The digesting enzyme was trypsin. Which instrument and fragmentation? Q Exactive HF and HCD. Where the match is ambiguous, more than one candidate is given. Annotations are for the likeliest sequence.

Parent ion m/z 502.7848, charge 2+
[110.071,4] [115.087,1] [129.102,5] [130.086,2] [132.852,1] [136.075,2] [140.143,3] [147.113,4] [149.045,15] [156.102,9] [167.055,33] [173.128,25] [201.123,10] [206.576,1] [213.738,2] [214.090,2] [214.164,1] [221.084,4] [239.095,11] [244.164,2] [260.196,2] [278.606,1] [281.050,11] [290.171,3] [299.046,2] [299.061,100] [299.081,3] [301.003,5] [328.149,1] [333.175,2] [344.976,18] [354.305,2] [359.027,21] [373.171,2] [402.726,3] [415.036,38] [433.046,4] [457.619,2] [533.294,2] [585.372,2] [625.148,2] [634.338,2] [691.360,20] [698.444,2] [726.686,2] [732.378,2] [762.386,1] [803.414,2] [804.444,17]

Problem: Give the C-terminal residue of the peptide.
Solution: K (lysine).

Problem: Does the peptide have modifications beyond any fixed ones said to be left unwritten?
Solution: Yes. Modification(s): lactylation on K6.

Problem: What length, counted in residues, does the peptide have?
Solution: Peptide length = 9 residues.

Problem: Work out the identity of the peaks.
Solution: 147.113 = y1, 333.175 = y3, 533.294 = y4, 634.338 = y5, 691.360 = y6, 804.444 = y7, 402.726 = y7^2, 201.123 = b2, 129.102 = y1-H2O, 130.086 = y1-NH3, 173.128 = a2

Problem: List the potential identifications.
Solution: SLIGTK[Lactyl]GEK (prob. 0.90)

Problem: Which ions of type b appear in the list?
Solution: b2.